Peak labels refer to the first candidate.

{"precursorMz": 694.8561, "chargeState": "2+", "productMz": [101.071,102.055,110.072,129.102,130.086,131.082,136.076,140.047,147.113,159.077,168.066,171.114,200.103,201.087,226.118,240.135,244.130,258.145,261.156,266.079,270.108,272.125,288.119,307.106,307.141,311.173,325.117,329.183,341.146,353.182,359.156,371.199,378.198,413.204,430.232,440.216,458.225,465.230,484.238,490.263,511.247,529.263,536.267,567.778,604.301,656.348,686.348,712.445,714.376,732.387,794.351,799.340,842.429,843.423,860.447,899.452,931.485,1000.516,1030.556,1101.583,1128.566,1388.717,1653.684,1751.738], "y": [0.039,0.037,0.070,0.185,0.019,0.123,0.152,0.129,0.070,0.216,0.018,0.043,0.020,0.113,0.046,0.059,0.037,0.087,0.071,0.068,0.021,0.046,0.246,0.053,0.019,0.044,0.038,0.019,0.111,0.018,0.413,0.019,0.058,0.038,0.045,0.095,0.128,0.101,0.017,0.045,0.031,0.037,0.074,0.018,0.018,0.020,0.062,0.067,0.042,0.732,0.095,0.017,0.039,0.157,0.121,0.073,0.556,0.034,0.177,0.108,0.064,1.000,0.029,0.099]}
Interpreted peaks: [(147.113, "y1 +K"), (378.198, "y4 +SGS"), (465.230, "y5 +S"), (536.267, "y6 +A"), (732.387, "y8 +PV"), (860.447, "y9 +Q"), (931.485, "y10 +A"), (1030.556, "y11 +V"), (1101.583, "y12 +A"), (159.077, "b2 +SA"), (288.119, "b3 +E"), (359.156, "b4 +A"), (458.225, "b5 +V"), (529.263, "b6 +A"), (129.102, "y1-H2O"), (130.086, "y1-NH3"), (714.376, "y8-H2O"), (842.429, "y9-H2O"), (843.423, "y9-NH3"), (270.108, "b3-H2O"), (341.146, "b4-H2O"), (440.216, "b5-H2O"), (511.247, "b6-H2O"), (131.082, "a2"), (430.232, "a5"), (171.114, "internal AV"), (200.103, "internal AQ"), (201.087, "internal AE"), (226.118, "internal QP"), (240.135, "internal VAS-H2O"), (258.145, "internal VAS"), (272.125, "internal AEA"), (101.071, "immonium Q"), (102.055, "immonium E")]
Best candidate: SAEAVAQPVASSGSK (0.99)
Precursor error: +2.4 ppm
Intensity explained: 64%
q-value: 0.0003
Protein: Glycylpeptide N-tetradecanoyltransferase (NEMVEDRAFT_v1g172911, A7SPM6)
Position in protein: 37-51
Observed mass: 1387.698 Da
Residues whose order the peaks leave open: S1-A2, P8-V9, S12-S14

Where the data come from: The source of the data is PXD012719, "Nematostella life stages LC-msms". The sample was sourced from Nematostella vectensis. Protease: trypsin. Which instrument? Q Exactive. Fragment peaks have been charge-reduced to 1+ wherever their charge could be determined.